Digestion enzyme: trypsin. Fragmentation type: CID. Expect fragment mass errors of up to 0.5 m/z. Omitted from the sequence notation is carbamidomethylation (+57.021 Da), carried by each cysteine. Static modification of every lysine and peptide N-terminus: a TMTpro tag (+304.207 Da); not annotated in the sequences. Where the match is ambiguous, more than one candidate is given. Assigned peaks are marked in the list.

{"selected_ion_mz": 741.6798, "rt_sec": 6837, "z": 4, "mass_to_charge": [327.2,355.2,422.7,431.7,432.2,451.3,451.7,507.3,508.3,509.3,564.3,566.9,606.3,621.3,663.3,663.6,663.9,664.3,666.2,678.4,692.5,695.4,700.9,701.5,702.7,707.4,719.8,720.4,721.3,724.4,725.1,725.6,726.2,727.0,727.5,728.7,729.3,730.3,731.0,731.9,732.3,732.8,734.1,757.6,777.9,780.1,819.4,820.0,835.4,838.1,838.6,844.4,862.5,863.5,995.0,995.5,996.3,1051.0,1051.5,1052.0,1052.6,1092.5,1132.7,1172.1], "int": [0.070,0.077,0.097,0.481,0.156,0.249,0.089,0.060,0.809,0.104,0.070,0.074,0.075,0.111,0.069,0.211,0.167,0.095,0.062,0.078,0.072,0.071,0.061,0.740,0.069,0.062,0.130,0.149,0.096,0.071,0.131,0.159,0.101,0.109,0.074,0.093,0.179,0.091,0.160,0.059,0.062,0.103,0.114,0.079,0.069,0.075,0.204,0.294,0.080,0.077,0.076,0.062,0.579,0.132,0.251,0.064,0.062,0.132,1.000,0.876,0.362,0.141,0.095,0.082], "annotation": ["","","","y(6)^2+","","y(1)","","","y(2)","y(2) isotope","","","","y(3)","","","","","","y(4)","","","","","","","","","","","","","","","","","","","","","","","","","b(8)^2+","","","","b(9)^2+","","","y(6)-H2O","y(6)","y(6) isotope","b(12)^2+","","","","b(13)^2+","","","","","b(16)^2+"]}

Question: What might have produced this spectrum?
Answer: LYLNSNKLDFDGLPSGIGK (prob. 99%)

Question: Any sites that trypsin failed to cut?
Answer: 1, located after K7.